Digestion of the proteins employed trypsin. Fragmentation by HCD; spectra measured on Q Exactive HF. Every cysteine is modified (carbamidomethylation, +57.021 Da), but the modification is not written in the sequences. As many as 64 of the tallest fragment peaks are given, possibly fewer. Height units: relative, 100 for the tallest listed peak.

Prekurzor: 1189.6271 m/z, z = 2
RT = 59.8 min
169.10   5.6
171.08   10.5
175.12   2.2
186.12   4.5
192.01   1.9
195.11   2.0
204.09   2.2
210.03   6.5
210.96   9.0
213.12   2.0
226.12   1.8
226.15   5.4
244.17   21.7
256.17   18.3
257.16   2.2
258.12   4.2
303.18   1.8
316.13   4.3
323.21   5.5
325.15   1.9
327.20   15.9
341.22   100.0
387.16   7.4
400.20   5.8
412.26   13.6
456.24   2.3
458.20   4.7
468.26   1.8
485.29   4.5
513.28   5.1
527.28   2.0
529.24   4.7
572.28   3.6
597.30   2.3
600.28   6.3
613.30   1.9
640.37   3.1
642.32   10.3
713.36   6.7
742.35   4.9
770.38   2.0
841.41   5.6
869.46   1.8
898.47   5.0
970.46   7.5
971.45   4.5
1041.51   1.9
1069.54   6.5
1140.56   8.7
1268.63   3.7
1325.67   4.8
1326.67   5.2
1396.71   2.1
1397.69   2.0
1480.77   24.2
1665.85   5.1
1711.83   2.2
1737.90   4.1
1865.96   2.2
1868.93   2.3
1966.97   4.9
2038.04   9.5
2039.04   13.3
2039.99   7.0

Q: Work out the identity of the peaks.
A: 244.17 = y2, 341.22 = y3, 412.26 = y4, 640.37 = y6, 1480.77 = y13, 1865.96 = y17, 256.17 = b3, 327.20 = b4, 513.28 = b5, 642.32 = b6, 713.36 = b7, 770.38 = b8, 898.47 = b9, 1268.63 = b12, 1966.97 = b18, 2038.04 = b19, 226.15 = y2-H2O, 323.21 = y3-H2O, 485.29 = a5, 169.10 = internal AP, 186.12 = internal GK, 195.11 = internal PP, 258.12 = internal AW, 316.13 = internal WE, 387.16 = internal AWE, 458.20 = internal AWEA, 613.30 = internal PLCIE, 742.35 = internal PLCIEE, 2039.04 = b19 M+1

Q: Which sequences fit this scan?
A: {"AAIAWEAGKPLCIEEVEVAPPK": "99%"}

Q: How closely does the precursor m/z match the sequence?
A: Using the theoretical m/z of 1189.6249, one obtains an error of +1.9 ppm.